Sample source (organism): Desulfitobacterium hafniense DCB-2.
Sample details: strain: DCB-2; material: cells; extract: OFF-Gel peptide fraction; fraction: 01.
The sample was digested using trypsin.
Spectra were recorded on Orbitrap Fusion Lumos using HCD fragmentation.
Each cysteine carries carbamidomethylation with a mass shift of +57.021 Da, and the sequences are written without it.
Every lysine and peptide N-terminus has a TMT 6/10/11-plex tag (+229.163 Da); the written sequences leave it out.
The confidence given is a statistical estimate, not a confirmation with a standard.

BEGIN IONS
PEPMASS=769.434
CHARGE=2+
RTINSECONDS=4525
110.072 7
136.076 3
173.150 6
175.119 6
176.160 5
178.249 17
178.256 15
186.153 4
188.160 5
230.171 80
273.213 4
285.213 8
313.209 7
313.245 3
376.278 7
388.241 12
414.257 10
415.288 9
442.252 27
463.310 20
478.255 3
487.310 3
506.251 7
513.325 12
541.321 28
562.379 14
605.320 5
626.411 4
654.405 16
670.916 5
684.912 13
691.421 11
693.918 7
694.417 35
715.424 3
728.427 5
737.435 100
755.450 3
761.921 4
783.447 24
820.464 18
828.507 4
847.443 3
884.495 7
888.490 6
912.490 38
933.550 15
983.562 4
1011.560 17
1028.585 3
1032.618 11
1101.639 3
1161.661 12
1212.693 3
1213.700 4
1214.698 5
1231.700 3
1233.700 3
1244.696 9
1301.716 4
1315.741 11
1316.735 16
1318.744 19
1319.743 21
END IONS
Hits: {"M[Oxidation]EVIEEVKS": 0.99}
Formula: C61[13C]8H118N12[15N]2O22S; Calculated mass: 1536.8475 Da; Explained intensity: 56%; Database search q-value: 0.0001; Protein's organism: Desulfitobacterium hafniense; Measured neutral mass: 1536.853 Da; Residues whose order the peaks leave open: K8-S9
Peak annotations:
y2: 463.310
y3: 562.379
y4: 691.421
y5: 820.464
y6: 933.550
y7: 1032.618
y8: 1161.661
b2: 506.251
b3: 605.320
b5: 847.443
b2-CH4SO: 442.252
b3-CH4SO: 541.321
b4-CH4SO: 654.405
b5-CH4SO: 783.447
b6-CH4SO: 912.490
b7-CH4SO: 1011.560
a2: 478.255
p-CH4SO++: 737.435
intact tag: 230.171